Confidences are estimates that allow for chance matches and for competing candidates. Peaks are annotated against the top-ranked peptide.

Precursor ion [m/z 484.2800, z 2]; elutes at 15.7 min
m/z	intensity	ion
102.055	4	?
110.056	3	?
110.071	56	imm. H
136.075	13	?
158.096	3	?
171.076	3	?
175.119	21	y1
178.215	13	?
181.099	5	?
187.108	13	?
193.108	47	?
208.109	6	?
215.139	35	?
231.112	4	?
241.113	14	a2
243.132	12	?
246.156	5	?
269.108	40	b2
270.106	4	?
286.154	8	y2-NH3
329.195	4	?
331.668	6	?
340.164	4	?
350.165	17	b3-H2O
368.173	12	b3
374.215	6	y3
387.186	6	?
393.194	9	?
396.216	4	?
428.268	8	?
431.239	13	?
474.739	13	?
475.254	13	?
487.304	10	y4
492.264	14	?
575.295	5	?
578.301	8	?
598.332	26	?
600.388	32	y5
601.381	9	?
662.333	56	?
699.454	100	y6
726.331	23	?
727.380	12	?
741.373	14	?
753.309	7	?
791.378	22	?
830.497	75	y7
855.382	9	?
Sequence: HMVILAQR
Posterior probability: 99%
Other possibilities: none close
Calculated monoisotopic mass: 966.5433 Da
Precursor error: +2.2 ppm
Share of listed intensity explained: 46%
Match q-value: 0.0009
From protein: Uncharacterized protein (I4F81_004305, A0ACC3BVF8)
Residues: 92-99
Observed mass: 966.545 Da
Order not fixed by the main ion series: A6-Q7

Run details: The material is from Pyropia haitanensis. Sample details: material: thalli; treatment: hydrated (control). The peptides come from proteins digested with trypsin. Instrument and fragmentation method: Orbitrap Fusion Lumos, HCD.